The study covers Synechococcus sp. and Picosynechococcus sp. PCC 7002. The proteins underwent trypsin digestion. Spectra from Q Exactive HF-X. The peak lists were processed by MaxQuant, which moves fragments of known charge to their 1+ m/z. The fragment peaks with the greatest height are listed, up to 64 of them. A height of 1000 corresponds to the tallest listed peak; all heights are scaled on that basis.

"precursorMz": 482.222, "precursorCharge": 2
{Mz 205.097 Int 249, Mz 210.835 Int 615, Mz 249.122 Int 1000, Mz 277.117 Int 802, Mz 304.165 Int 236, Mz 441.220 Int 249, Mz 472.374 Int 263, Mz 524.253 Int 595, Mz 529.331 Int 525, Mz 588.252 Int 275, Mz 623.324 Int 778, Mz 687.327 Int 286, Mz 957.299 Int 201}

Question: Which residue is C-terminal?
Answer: Arginine [R].

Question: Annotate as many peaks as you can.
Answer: y2 +ER = 304.165 | y3 +H = 441.220 | y4 +M(+15.99) = 588.252 | y5 +V = 687.327 | b2 +FE = 277.117 | y5-CH4SO = 623.324 | a2 = 249.122

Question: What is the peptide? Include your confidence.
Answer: FEVM(+15.99)HER
Confidence: 0.99
Next best: none

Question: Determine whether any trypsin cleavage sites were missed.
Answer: Zero.